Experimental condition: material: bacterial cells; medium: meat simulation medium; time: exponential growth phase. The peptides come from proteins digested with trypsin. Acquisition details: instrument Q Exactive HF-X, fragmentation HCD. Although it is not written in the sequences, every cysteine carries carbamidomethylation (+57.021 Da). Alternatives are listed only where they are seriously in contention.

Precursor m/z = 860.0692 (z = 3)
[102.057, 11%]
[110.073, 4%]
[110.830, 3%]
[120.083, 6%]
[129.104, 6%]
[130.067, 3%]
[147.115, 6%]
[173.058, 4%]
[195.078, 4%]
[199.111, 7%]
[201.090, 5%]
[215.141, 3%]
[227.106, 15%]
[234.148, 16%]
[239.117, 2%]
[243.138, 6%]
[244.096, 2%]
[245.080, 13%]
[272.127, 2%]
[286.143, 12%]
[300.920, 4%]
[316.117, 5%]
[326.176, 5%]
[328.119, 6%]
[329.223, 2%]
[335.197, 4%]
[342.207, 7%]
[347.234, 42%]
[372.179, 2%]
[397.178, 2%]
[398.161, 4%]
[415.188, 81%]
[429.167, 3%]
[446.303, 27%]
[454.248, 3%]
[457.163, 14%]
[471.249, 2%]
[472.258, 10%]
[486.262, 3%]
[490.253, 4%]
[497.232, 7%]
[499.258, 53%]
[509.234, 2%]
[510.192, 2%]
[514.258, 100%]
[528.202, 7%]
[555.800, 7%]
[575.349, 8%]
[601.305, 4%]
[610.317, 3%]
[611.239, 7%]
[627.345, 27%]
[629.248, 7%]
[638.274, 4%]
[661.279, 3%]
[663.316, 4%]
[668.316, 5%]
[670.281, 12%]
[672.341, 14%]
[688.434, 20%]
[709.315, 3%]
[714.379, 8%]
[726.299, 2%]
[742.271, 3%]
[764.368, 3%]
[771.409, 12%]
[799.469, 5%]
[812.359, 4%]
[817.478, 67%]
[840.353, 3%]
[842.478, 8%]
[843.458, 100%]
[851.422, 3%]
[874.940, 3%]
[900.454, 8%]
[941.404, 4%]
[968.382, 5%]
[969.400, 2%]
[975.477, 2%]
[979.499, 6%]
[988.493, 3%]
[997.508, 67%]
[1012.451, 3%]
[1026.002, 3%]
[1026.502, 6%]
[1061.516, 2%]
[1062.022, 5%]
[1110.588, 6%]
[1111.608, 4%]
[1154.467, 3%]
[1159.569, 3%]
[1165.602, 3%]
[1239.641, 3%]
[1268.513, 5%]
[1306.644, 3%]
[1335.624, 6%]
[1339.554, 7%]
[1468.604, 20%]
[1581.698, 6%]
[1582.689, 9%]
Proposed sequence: (pyro)-QTDEATMAHWNAELPEVAEHTSK
Certainty: 99%
Other contenders: -
PTMs: cyclisation to pyroglutamate on the N-terminus | Formula: C110H164N30O40S | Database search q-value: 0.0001 | Protein's organism: Brochothrix thermosphacta | Measured neutral mass: 2577.186 Da | Stretches of unproven order: Q1-D3, M7-H9
Ions assigned:
immonium E: 102.057
immonium H: 110.073
y1-H2O: 129.104
y1: 147.115
b2-H2O: 195.078
y2: 234.148
int. DEA: 316.117
int. PEV: 326.176
b3: 328.119
y3: 335.197
a4: 429.167
y4-H2O: 454.248
b4: 457.163
y4: 472.258
y9-H2O++: 490.253
y9++: 499.258
int. AHWN: 509.234
b5-H2O: 510.192
b5: 528.202
y10++: 555.800
y5: 601.305
b6-H2O: 611.239
b6: 629.248
b12-H2O++: 661.279
int. PEVAEH: 663.316
b12++: 670.281
y6: 672.341
y7: 771.409
y8: 900.454
b9: 968.382
y17++: 975.477
y9-H2O: 979.499
y9: 997.508
y18++: 1026.002
y18++ isotope: 1026.502
y19++: 1061.516
y19++ isotope: 1062.022
y10: 1110.588
b10: 1154.467
y11: 1239.641
b11: 1268.513
b12: 1339.554
b13: 1468.604
b14: 1581.698
b14 isotope: 1582.689